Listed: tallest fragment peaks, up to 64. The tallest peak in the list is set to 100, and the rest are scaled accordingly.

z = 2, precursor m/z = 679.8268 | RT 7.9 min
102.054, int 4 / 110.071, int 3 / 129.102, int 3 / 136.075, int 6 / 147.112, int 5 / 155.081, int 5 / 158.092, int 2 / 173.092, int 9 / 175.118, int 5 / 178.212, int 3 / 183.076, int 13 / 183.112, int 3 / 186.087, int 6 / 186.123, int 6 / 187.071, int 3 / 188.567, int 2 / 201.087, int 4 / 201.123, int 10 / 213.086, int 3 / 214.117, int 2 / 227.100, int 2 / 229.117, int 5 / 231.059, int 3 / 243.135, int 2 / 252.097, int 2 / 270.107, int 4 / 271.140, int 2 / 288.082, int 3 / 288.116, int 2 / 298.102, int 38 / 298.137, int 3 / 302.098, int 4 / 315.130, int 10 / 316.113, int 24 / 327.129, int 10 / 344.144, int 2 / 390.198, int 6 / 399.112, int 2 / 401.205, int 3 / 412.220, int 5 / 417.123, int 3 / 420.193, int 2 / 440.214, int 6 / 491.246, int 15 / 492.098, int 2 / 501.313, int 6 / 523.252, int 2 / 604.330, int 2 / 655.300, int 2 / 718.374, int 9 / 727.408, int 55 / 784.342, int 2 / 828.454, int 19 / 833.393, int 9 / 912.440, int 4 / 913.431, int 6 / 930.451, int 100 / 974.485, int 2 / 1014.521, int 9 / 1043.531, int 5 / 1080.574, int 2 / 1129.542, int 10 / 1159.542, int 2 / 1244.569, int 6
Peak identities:
- y1, 147.112
- y3, 390.198
- y4, 491.246
- y5, 604.330
- y6, 718.374
- y7, 833.393
- y8, 930.451
- y9, 1043.531
- b2, 201.087
- b3, 316.113
- y1-18, 129.102
- y8-18, 912.440
- y8-17, 913.431
- b2-18, 183.076
- b3-18, 298.102
- a1, 102.054
- a2, 173.092
- a3, 288.116
- internal-AD, 187.071
- internal-DL-28, 201.123
- internal-PD, 213.086
- internal-DL, 229.117
- internal-PDN, 327.129
- internal-LPDN, 440.214
- internal-PDNITN, 655.300
Sequence: EADLPDNITNEK [0.99]
Mods: none
Chemical formula: C56H91N15O24
Precursor mass error: +2.1 ppm
Bonds covered: 9 of 11
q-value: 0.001

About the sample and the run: The digesting enzyme was trypsin. Data were collected on Orbitrap Fusion Lumos.